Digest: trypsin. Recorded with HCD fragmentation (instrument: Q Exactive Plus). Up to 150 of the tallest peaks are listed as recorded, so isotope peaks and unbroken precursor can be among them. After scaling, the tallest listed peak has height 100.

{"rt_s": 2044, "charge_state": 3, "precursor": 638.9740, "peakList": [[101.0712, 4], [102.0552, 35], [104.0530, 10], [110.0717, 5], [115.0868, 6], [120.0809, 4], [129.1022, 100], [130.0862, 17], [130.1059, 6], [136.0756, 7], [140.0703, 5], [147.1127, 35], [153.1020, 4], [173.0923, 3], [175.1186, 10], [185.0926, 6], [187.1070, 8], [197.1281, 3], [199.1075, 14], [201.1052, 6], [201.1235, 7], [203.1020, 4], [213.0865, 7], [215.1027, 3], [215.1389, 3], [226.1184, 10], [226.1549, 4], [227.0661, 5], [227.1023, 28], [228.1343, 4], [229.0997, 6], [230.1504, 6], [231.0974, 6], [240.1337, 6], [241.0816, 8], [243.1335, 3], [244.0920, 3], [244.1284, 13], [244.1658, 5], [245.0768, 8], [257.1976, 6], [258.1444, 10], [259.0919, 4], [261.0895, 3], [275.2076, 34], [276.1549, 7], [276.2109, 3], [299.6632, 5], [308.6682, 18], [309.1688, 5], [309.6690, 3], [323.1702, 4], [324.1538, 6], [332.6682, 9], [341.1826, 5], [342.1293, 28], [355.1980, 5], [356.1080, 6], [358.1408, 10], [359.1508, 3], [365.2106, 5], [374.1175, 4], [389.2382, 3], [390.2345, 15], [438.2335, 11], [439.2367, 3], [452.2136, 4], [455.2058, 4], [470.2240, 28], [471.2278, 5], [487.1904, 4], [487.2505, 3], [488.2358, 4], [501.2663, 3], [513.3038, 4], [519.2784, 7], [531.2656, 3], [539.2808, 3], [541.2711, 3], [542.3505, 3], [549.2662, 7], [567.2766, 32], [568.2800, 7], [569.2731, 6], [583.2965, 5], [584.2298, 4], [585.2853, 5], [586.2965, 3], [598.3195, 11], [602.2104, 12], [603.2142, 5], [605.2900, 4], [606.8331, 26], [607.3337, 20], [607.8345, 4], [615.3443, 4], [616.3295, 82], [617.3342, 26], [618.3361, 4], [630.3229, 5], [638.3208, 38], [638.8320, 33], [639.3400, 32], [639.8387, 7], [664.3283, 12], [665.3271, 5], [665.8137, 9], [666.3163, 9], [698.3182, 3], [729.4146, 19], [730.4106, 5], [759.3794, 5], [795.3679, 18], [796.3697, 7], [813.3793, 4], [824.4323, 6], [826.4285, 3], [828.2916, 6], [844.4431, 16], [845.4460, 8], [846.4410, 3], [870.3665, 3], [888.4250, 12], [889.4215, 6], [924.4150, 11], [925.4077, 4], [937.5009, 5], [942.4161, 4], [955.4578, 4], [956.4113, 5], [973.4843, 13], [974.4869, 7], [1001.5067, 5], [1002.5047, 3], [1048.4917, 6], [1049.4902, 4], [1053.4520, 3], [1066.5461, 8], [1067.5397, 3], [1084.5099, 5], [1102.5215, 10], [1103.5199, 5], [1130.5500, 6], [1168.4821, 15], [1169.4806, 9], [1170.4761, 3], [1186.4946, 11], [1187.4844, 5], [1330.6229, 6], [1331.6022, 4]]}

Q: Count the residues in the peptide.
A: Number of residues: 16.

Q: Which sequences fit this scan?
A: ETKPEPMEEDLPEN[Deamidated]KK, probability 99%

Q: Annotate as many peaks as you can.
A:
m/z 102.06: a1
m/z 104.05: imm. M
m/z 129.10: y1-18
m/z 130.09: y1-17
m/z 130.11: y1-18 iso1
m/z 147.11: y1
m/z 187.11: y3-17^2
m/z 199.11: int. PE-28
m/z 201.11: int. PM-28
m/z 203.10: a2
m/z 213.09: b2-18
m/z 226.15: int. KP
m/z 227.07: int. ED-18
m/z 227.10: int. PE
m/z 229.10: int. PM
m/z 230.15: int. TK
m/z 231.10: b2
m/z 241.08: int. EE-18
m/z 244.13: int. N[Deamidated]K
m/z 245.08: int. ED
m/z 257.20: y2-18
m/z 259.09: int. EE
m/z 261.09: int. ME
m/z 275.21: y2
m/z 276.21: y2 iso1
m/z 299.66: y5-18^2
m/z 308.67: y5^2
m/z 309.17: y5^2 iso1
m/z 309.67: y5^2 iso2
m/z 324.15: int. PEP
m/z 332.67: b6-18^2
m/z 341.18: b3-18
m/z 342.13: int. PEN[Deamidated]
m/z 355.20: int. KPE
m/z 356.11: int. EED-18
m/z 358.14: int. EPM
m/z 365.21: y6^2
m/z 374.12: int. EED
m/z 390.23: y3
m/z 438.23: b4-18
m/z 439.24: b4-18 iso1
m/z 470.22: int. PEN[Deamidated]K
m/z 471.23: int. PEN[Deamidated]K iso1
m/z 487.25: y8^2
m/z 501.27: y4-18
m/z 519.28: y4
m/z 567.28: b5-18
m/z 568.28: b5-18 iso1
m/z 585.29: b5
m/z 598.32: y5-18
m/z 602.21: int. PMEED
m/z 603.21: int. PMEED iso1
m/z 616.33: y5
m/z 617.33: y5 iso1
m/z 618.34: y5 iso2
m/z 664.33: b6-18
m/z 665.33: b6-18 iso1
m/z 665.81: y11^2
m/z 666.32: y11^2 iso1
m/z 729.41: y6
m/z 795.37: b7-18
m/z 796.37: b7-18 iso1
m/z 813.38: b7
m/z 826.43: y7-18
m/z 844.44: y7
m/z 845.45: y7 iso1
m/z 924.42: b8-18
m/z 942.42: b8
m/z 973.48: y8
m/z 974.49: y8 iso1
m/z 1053.45: b9-18
m/z 1084.51: y9-18
m/z 1102.52: y9
m/z 1103.52: y9 iso1
m/z 1168.48: b10-18
m/z 1169.48: b10-18 iso1
m/z 1170.48: b10-18 iso2
m/z 1186.49: b10
m/z 1330.62: y11

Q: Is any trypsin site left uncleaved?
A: Yes; the enzyme missed 1, after K15.

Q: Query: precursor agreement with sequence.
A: The calculated value is m/z 638.9716, and the resulting error is +3.8 ppm.